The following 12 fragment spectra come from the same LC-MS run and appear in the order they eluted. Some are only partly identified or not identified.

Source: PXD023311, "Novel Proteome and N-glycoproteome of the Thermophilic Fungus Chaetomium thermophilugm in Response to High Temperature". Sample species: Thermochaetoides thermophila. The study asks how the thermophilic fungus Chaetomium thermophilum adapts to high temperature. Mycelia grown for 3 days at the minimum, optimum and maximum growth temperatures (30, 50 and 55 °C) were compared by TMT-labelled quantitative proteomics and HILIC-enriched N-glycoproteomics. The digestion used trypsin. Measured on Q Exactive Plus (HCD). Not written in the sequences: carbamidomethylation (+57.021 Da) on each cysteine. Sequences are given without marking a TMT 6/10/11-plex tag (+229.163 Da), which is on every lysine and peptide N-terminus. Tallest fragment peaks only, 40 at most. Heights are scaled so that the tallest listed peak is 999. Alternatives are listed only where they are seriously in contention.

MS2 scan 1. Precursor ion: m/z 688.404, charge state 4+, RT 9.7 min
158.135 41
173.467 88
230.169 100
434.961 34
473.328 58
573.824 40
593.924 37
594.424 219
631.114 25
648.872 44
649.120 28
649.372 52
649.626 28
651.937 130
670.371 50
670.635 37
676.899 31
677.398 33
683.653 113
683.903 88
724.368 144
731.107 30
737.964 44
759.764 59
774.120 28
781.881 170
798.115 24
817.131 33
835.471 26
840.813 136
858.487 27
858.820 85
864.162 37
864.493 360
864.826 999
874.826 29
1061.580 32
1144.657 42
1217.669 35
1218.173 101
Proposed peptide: AEEKTEEGDDKKPK at M+1
Estimated confidence: near certain, 99%
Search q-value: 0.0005
Protein: Heat shock protein hsp90-like protein (CTHT_0068330, G0SH15)
Identified fragments: 473.328 -> y2 | 594.424 -> y4²⁺ | 651.937 -> y5²⁺ | 434.961 -> y5³⁺ | 737.964 -> y7²⁺ | 731.107 -> y11³⁺ | 774.120 -> y12³⁺ | 817.131 -> y13³⁺ | 573.824 -> b6²⁺ | 724.368 -> b9²⁺ | 781.881 -> b10²⁺ | 759.764 -> b12³⁺ | 858.487 -> y9-NH3²⁺ | 683.653 -> precursor-H2O⁴⁺ | 230.169 -> tag ion | 683.903 -> precursor-H2O⁴⁺ isotope

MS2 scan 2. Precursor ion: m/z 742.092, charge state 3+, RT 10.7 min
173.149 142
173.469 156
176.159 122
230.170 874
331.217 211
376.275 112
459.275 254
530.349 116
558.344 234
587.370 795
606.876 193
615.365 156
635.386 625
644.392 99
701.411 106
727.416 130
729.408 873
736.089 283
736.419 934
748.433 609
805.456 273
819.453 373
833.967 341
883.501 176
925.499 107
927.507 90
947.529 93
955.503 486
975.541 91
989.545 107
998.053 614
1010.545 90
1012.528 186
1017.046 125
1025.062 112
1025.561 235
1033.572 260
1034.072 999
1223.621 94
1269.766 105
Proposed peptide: no reliable match

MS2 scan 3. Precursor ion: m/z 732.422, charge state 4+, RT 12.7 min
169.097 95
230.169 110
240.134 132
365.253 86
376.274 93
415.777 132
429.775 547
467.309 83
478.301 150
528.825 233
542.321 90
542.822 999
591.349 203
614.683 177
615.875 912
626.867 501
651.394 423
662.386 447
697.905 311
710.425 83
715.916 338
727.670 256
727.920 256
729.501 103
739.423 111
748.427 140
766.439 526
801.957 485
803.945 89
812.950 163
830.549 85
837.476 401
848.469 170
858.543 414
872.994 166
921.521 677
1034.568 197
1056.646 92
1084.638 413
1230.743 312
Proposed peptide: KAAEPEPAAATEAPAEEAKK at M+1
Estimated confidence: near certain, 99%
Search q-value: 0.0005
Protein: Meiotic expression up-regulated protein 6 PH domain-containing protein (CTHT_0073550, G0SHV9)
Identified fragments: 376.274 -> y1 | 467.309 -> y4²⁺ | 1230.743 -> y7 | 615.875 -> y7²⁺ | 651.394 -> y8²⁺ | 715.916 -> y9²⁺ | 766.439 -> y10²⁺ | 801.957 -> y11²⁺ | 837.476 -> y12²⁺ | 872.994 -> y13²⁺ | 921.521 -> y14²⁺ | 614.683 -> y14³⁺ | 1034.568 -> y16²⁺ | 729.501 -> b3 | 365.253 -> b3²⁺ | 858.543 -> b4 | 429.775 -> b4²⁺ | 478.301 -> b5²⁺ | 1084.638 -> b6 | 542.822 -> b6²⁺ | 591.349 -> b7²⁺ | 626.867 -> b8²⁺ | 662.386 -> b9²⁺ | 697.905 -> b10²⁺ | 748.427 -> b11²⁺ | 812.950 -> b12²⁺ | 848.469 -> b13²⁺ | 739.423 -> b11-H2O²⁺ | 803.945 -> b12-H2O²⁺ | 830.549 -> a4 | 1056.646 -> a6 | 727.670 -> precursor-H2O⁴⁺ | 727.920 -> precursor-NH3⁴⁺ | 169.097 -> int PA | 240.134 -> int PAA | 230.169 -> tag ion

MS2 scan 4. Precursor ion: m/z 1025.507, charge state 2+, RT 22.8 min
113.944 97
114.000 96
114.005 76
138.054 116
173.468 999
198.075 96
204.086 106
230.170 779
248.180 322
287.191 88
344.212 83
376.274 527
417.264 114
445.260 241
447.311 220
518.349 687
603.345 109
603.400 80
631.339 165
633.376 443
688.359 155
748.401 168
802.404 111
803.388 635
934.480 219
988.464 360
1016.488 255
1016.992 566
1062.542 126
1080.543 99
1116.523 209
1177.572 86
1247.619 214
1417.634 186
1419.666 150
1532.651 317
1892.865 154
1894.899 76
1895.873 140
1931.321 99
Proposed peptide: GGTWGN(+0.98)ANQWDDAAK
Estimated confidence: toss-up, 55%
Other possibilities: GGTWGNAN(+0.98)QWDDAAK (toss-up, 40%)
The fragments leave the site open.
Protein: N-acetylmuramoyl-L-alanine amidase (CTHT_0004320, G0RZV3)
Identified fragments for the leading candidate: 376.274 -> y1 | 447.311 -> y2 | 518.349 -> y3 | 633.376 -> y4 | 748.401 -> y5 | 934.480 -> y6 | 1062.542 -> y7 | 1247.619 -> y9 | 1419.666 -> y11 | 287.191 -> b1 | 344.212 -> b2 | 445.260 -> b3 | 631.339 -> b4 | 688.359 -> b5 | 803.388 -> b6 | 988.464 -> b8 | 1116.523 -> b9 | 1417.634 -> b11 | 1532.651 -> b12 | 417.264 -> a3 | 603.345 -> a4 | 1016.488 -> precursor-H2O²⁺ | 1016.992 -> precursor-NH3²⁺ | 230.170 -> tag ion

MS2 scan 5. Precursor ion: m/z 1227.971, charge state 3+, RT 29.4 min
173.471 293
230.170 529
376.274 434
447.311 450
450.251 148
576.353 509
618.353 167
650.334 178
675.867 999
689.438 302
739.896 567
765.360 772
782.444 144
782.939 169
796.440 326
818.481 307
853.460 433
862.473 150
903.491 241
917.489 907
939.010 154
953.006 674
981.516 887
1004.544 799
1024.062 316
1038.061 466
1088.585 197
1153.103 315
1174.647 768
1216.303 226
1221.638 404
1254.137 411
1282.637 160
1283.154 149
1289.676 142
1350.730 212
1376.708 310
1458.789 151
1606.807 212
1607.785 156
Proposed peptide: GYAEDLKDQINQAGITESDGLGEEIEAK at M+1
Estimated confidence: near certain, 99%
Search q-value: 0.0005
Protein: Nucleoporin NUP57 (NUP57, G0S0R2)
Identified fragments: 376.274 -> y1 | 447.311 -> y2 | 576.353 -> y3 | 689.438 -> y4 | 818.481 -> y5 | 1004.544 -> y7 | 1174.647 -> y9 | 1289.676 -> y10 | 1376.708 -> y11 | 1606.807 -> y13 | 1458.789 -> y23²⁺ | 450.251 -> b2 | 650.334 -> b4 | 765.360 -> b5 | 618.353 -> b7²⁺ | 1350.730 -> b8 | 675.867 -> b8²⁺ | 739.896 -> b9²⁺ | 796.440 -> b10²⁺ | 853.460 -> b11²⁺ | 917.489 -> b12²⁺ | 953.006 -> b13²⁺ | 981.516 -> b14²⁺ | 1038.061 -> b15²⁺ | 1088.585 -> b16²⁺ | 1153.103 -> b17²⁺ | 1254.137 -> b19²⁺ | 1282.637 -> b20²⁺ | 1221.638 -> precursor-H2O³⁺ | 230.170 -> tag ion

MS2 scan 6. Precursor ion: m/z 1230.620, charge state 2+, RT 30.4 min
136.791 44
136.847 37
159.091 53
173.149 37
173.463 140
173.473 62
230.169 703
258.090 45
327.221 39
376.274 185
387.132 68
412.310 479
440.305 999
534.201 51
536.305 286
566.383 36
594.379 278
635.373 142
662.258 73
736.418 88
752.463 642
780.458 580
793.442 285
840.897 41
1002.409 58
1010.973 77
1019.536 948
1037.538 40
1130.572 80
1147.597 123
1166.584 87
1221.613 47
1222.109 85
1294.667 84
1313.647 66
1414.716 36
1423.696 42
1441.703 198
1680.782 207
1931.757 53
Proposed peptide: PLPGWPCEFQPEGTVCK
Estimated confidence: near certain, 99%
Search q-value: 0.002
Protein: Probable alpha/beta-glucosidase agdC (CTHT_0050770, G0SD45)
Identified fragments: 376.274 -> y1 | 536.305 -> y2 | 635.373 -> y3 | 736.418 -> y4 | 793.442 -> y5 | 1019.536 -> y7 | 1147.597 -> y8 | 1294.667 -> y9 | 1423.696 -> y10 | 1680.782 -> y12 | 840.897 -> y12²⁺ | 1010.973 -> y15²⁺ | 327.221 -> b1 | 440.305 -> b2 | 594.379 -> b4 | 780.458 -> b5 | 1037.538 -> b7 | 1166.584 -> b8 | 1313.647 -> b9 | 1441.703 -> b10 | 1130.572 -> y8-NH3 | 412.310 -> a2 | 566.383 -> a4 | 752.463 -> a5 | 1221.613 -> precursor-H2O²⁺ | 1222.109 -> precursor-NH3²⁺ | 258.090 -> int PC | 387.132 -> int PCE | 534.201 -> int PCEF | 662.258 -> int PCEFQ | 159.091 -> imm W | 230.169 -> tag ion

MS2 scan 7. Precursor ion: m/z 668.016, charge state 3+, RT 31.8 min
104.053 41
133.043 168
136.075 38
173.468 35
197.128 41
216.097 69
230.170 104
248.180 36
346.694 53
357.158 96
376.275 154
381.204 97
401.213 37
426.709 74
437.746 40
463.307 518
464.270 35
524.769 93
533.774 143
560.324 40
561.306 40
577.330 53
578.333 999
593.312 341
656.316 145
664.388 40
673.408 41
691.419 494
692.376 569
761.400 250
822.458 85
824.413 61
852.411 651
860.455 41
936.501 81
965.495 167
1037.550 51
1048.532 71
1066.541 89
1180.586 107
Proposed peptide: SFEVCITNMLN(+0.98)SK
Estimated confidence: near certain, 99%
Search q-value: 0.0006
Protein: SH3b domain-containing protein (CTHT_0004310, G0RZV2)
Identified fragments: 376.275 -> y1 | 463.307 -> y2 | 578.333 -> y3 | 691.419 -> y4 | 822.458 -> y5 | 936.501 -> y6 | 1037.550 -> y7 | 464.270 -> b2 | 593.312 -> b3 | 692.376 -> b4 | 852.411 -> b5 | 965.495 -> b6 | 1066.541 -> b7 | 1180.586 -> b8 | 560.324 -> y3-H2O | 561.306 -> y3-NH3 | 673.408 -> y4-H2O | 1048.532 -> b7-H2O | 664.388 -> a4 | 824.413 -> a5 | 216.097 -> int TN | 104.053 -> imm M | 133.043 -> imm C(cam) | 230.170 -> tag ion

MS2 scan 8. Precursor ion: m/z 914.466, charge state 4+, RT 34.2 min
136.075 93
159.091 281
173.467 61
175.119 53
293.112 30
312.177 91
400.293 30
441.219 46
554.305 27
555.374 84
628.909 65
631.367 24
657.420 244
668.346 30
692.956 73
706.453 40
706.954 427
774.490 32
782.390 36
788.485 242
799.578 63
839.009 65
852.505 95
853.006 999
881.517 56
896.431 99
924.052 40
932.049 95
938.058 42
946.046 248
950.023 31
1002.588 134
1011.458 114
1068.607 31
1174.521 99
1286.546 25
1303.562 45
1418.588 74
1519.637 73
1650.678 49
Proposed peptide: VLKPGGVFGVYEWLMTDEYDNNNLEHR at M+1
Estimated confidence: near certain, 99%
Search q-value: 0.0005
Protein: Sterol 24-C-methyltransferase (CTHT_0006340, G0RYD9)
Identified fragments: 175.119 -> y1 | 312.177 -> y2 | 441.219 -> y3 | 554.305 -> y4 | 668.346 -> y5 | 782.390 -> y6 | 896.431 -> y7 | 1011.458 -> y8 | 1174.521 -> y9 | 1303.562 -> y10 | 1418.588 -> y11 | 1519.637 -> y12 | 1650.678 -> y13 | 799.578 -> b3 | 400.293 -> b3²⁺ | 555.374 -> b7²⁺ | 628.909 -> b8²⁺ | 657.420 -> b9²⁺ | 706.954 -> b10²⁺ | 788.485 -> b11²⁺ | 853.006 -> b12²⁺ | 946.046 -> b13²⁺ | 1002.588 -> b14²⁺ | 1286.546 -> y10-NH3 | 293.112 -> int YE | 136.075 -> imm Y | 159.091 -> imm W

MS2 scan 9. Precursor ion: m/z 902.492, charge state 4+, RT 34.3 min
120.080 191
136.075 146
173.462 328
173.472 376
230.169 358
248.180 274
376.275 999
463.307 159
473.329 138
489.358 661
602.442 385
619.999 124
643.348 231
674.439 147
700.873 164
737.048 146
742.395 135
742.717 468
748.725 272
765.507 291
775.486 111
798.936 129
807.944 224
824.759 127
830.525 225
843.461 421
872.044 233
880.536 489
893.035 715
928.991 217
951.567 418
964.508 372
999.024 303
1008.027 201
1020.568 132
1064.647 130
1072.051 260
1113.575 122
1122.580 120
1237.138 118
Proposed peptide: QAILIGHHGEN(+0.98)TIAGNASQTVEALADYLIK
Estimated confidence: likely, 65%
Other possibilities: Q(+0.98)AILIGHHGENTIAGNASQTVEALADYLIK (long shot, 30%)
The fragments leave the site open.
Protein: Profilin (CTHT_0032700, G0S593)
Identified fragments for the leading candidate: 376.275 -> y1 | 489.358 -> y2 | 602.442 -> y3 | 765.507 -> y4 | 880.536 -> y5 | 951.567 -> y6 | 1064.647 -> y7 | 700.873 -> b11²⁺ | 807.944 -> b13²⁺ | 843.461 -> b14²⁺ | 928.991 -> b16²⁺ | 964.508 -> b17²⁺ | 643.348 -> b17³⁺ | 1008.027 -> b18²⁺ | 1072.051 -> b19²⁺ | 1122.580 -> b20²⁺ | 748.725 -> b20³⁺ | 824.759 -> b22³⁺ | 742.395 -> b12-H2O²⁺ | 798.936 -> b13-H2O²⁺ | 999.024 -> b18-H2O²⁺ | 1113.575 -> b20-H2O²⁺ | 136.075 -> imm Y | 230.169 -> tag ion

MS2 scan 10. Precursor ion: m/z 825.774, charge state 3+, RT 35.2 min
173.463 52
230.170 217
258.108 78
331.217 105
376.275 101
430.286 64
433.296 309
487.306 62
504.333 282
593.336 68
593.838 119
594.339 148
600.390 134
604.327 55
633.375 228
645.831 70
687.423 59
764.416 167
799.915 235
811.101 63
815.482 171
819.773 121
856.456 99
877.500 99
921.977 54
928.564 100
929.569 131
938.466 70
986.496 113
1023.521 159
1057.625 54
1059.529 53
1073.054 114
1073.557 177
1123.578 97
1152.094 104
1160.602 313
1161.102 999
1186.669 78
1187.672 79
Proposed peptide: TVGLSQLQEVYELMEAGK with a sodium ion in place of a proton (+21.982 Da) (unlocalised)
Estimated confidence: very likely, 90%
Protein: alcohol dehydrogenase (CTHT_0004620, G0RXX4)
Identified fragments: 376.275 -> y1 | 433.296 -> y2 | 504.333 -> y3 | 633.375 -> y4 | 764.416 -> y5 | 877.500 -> y6 | 645.831 -> y9²⁺ | 938.466 -> y14²⁺ | 1023.521 -> y16²⁺ | 1073.054 -> y17²⁺ | 331.217 -> b1 | 430.286 -> b2 | 487.306 -> b3 | 600.390 -> b4 | 687.423 -> b5 | 815.482 -> b6 | 928.564 -> b7 | 986.496 -> y15-NH3²⁺ | 819.773 -> precursor-H2O³⁺ | 258.108 -> int QE | 230.170 -> tag ion | 1073.557 -> y17²⁺ isotope

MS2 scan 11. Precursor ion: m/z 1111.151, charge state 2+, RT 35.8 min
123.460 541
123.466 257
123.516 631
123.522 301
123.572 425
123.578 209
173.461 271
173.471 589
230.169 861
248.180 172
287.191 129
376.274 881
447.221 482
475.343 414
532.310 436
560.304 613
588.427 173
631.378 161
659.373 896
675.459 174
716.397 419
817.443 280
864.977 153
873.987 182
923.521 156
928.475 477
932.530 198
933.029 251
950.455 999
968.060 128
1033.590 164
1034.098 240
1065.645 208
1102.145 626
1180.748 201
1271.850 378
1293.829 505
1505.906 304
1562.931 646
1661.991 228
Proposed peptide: GCIVGPDLSVLALSIVK, carrying a sodium ion in place of a proton (+21.982 Da) at an undetermined site
Estimated confidence: very likely, 90%
Protein: 40S ribosomal protein S6 (CTHT_0005340, G0RY43)
Identified fragments: 376.274 -> y1 | 475.343 -> y2 | 588.427 -> y3 | 675.459 -> y4 | 1271.850 -> y10 | 1505.906 -> y12 | 1562.931 -> y13 | 1661.991 -> y14 | 968.060 -> y16²⁺ | 287.191 -> b1 | 447.221 -> b2 | 560.304 -> b3 | 659.373 -> b4 | 716.397 -> b5 | 950.455 -> b7 | 532.310 -> a3 | 631.378 -> a4 | 1102.145 -> precursor-H2O²⁺ | 230.169 -> tag ion

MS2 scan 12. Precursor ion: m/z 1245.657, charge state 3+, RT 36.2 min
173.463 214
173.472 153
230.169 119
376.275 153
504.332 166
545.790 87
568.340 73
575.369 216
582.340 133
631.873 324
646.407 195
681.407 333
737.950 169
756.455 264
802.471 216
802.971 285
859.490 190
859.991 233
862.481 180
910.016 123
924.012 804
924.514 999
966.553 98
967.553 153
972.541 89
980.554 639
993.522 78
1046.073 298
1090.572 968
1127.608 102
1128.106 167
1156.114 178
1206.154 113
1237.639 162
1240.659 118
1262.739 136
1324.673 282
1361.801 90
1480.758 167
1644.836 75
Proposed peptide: AAIRDPNPVVVLENELMYGVSFPMSEAAQK at M+1
Estimated confidence: very likely, 85%
Protein: Pyruvate dehydrogenase E1 component subunit beta, mitochondrial (CTHT_0006350, G0RYE0)
Identified fragments: 376.275 -> y1 | 504.332 -> y2 | 575.369 -> y3 | 646.407 -> y4 | 862.481 -> y6 | 993.522 -> y7 | 1090.572 -> y8 | 545.790 -> y8²⁺ | 1237.639 -> y9 | 1324.673 -> y10 | 1480.758 -> y12 | 756.455 -> b5 | 967.553 -> b7 | 582.340 -> b9²⁺ | 1262.739 -> b10 | 631.873 -> b10²⁺ | 1361.801 -> b11 | 681.407 -> b11²⁺ | 737.950 -> b12²⁺ | 802.471 -> b13²⁺ | 859.490 -> b14²⁺ | 924.012 -> b15²⁺ | 980.554 -> b16²⁺ | 1046.073 -> b17²⁺ | 1127.608 -> b18²⁺ | 1156.114 -> b19²⁺ | 1240.659 -> b21-NH3²⁺ | 230.169 -> tag ion | 802.971 -> b13²⁺ isotope | 859.991 -> b14²⁺ isotope | 924.514 -> b15²⁺ isotope | 1128.106 -> b18²⁺ isotope